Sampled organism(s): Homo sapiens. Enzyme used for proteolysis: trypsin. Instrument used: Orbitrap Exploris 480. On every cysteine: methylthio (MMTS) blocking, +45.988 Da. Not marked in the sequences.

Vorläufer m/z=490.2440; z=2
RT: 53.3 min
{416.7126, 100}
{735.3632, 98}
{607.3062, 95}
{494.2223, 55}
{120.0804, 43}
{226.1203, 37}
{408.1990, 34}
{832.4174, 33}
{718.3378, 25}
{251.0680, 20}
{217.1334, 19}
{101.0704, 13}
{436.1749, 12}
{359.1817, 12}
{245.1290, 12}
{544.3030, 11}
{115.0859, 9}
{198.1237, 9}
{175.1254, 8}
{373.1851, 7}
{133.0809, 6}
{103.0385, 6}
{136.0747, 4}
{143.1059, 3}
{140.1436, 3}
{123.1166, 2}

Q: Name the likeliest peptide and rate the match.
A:
#1 FPQLGLCR: confident, 98%

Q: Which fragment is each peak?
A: Imm-Q at 101.0704 | Imm-F at 120.0804 | int PQ-CO at 198.1237 | a2 at 217.1334 | int PQ at 226.1203 | b2 at 245.1290 | b3 at 373.1851 | y7-NH3^2+ at 408.1990 | y7^2+ at 416.7126 | y4 at 494.2223 | y5 at 607.3062 | y6-NH3 at 718.3378 | y6 at 735.3632 | y7 at 832.4174

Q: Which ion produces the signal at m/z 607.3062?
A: Ion: y5. m/z: 607.3062. Corresponds to the last 5 residues (LGLCR), charge 1+.

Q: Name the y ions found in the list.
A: y4, y5, y6 and y7.

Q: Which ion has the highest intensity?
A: m/z 416.7126 corresponds to y7^2+, i.e. the last 7 residues (PQLGLCR), charge 2+.

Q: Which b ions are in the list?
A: b2 and b3.